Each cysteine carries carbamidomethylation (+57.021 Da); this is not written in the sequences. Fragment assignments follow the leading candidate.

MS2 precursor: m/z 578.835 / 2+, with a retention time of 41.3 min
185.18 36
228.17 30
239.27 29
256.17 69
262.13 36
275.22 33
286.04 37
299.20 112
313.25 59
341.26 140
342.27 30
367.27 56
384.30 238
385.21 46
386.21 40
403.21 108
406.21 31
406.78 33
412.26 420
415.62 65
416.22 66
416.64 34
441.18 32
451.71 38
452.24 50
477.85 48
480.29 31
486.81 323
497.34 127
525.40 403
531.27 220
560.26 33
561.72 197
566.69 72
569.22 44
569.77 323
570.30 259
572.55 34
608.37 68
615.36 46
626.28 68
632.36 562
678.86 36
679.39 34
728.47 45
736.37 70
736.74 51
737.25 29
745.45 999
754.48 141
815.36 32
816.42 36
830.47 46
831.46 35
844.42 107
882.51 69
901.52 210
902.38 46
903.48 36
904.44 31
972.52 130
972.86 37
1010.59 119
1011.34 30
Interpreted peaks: 275.22 (y2+ +QK), 403.21 (y3+ +Q), 531.27 (y4+ +Q), 632.36 (y5+ +T), 745.45 (y6+ +L), 844.42 (y7+ +V), 901.52 (y8+ +G), 972.52 (y9+ +A), 486.81 (y9++), 185.18 (b2+ +LA), 256.17 (b3+ +A), 313.25 (b4+ +G), 412.26 (b5+ +V), 525.40 (b6+ +L), 754.48 (b8+ +TQ), 882.51 (b9+ +Q), 1010.59 (b10+ +Q), 615.36 (y5-NH3+), 728.47 (y6-NH3+), 608.37 (b7-H2O+), 736.37 (b8-H2O+), 228.17 (a3+), 384.30 (a5+), 497.34 (a6+), 569.77 (p-H2O++), 902.38 (y8+ isotope)
Peptide candidates: {"LAAGVLTQQQK": "99%"}
PTMs: none
Elemental formula: C50H89N15O16
Intensity explained: 70%
Bonds covered: 9 of 10
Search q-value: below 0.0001
Protein match: ADP,ATP carrier protein (AB1Y20_020395, A0AB34JUH6)
Taxon: Prymnesium parvum
Precursor neutral mass: 1155.655 Da
Order not fixed by the main ion series: L1-A2

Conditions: Sample organism: Prymnesium parvum. Proteolytic enzyme: trypsin. How were the spectra acquired? On Orbitrap Fusion, using CID. Expect fragment mass errors of up to 0.5 m/z.